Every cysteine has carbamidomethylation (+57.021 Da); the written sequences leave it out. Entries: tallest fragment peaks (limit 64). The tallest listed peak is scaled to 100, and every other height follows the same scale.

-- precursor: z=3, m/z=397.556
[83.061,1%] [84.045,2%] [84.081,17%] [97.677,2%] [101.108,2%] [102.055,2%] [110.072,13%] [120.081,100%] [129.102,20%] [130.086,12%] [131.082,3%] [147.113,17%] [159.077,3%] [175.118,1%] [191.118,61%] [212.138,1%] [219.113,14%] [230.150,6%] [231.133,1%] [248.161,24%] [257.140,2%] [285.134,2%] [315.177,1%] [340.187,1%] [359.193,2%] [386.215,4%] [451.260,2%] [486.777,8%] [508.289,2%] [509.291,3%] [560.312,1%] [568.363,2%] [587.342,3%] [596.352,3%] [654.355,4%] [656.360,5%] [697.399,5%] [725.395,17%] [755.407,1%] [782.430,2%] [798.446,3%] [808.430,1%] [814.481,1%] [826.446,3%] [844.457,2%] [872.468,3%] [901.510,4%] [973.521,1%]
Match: AFASARPLETK, probability 99%
Modifications: none; Elemental formula: C53H87N15O16; Calculated monoisotopic mass: 1189.6455 Da; Cleavages seen: 7 of 10; Protein: Uncharacterized protein (LtaPh_3658400, A0A640L1K6); Location: 233-243; Order taken from the database: A5-R6, P7-E9
Assignments: 147.11 = y1, 248.16 = y2, 587.34 = y5, 814.48 = y7, 901.51 = y8, 451.26 = y8 2+, 486.78 = y9 2+, 560.31 = y10 2+, 219.11 = b2, 129.10 = y1-H2O, 130.09 = y1-NH3, 230.15 = y2-H2O, 231.13 = y2-NH3, 359.19 = y3-H2O, 191.12 = a2, 131.08 = AS-CO internal, 159.08 = AS internal, 315.18 = SAR internal, 340.19 = PLE internal, 386.22 = ASAR internal, 84.05 = E-H2O immonium, 84.08 = K-NH3 immonium, 101.11 = K immonium, 102.06 = E immonium, 120.08 = F immonium

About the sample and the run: The study's record names Leishmania tarentolae and Trypanosoma cruzi cruzi. The sample was digested using trypsin. Mass spectrometer: Q Exactive. Fragmentation method: HCD.